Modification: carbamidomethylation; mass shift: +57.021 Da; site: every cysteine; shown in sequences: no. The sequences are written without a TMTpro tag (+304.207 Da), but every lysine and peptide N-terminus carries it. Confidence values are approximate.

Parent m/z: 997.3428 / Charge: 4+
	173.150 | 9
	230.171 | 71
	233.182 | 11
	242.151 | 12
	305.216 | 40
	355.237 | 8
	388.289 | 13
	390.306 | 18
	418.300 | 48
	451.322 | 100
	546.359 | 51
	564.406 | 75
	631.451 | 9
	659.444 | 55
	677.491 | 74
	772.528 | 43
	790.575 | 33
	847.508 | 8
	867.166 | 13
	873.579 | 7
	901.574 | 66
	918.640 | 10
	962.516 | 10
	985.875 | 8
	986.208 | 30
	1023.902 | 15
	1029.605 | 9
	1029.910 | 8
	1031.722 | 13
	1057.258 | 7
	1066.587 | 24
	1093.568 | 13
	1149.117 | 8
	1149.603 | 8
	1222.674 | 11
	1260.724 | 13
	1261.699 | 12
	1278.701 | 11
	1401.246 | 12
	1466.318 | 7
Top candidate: LQLLEPFDKWDGKDLEDLQILIK [99%]
Formula: C161[13C]28H305N33[15N]8O50 | Bonds covered: 12 of 22
Annotation:
451.322  y1
564.406  y2
677.491  y3
790.575  y4
918.640  y5
1031.722  y6
418.300  b1
546.359  b2
659.444  b3
772.528  b4
901.574  b5
1260.724  b8
390.306  a1
631.451  a3
873.579  a5
242.151  int QL
355.237  int QLL
1093.568  int PFDKWD
305.216  intact tag

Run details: organism=Mus musculus. Recorded for this sample: material: medial prefrontal cortex. Enzyme used for proteolysis: trypsin. Measured on Orbitrap Fusion Lumos.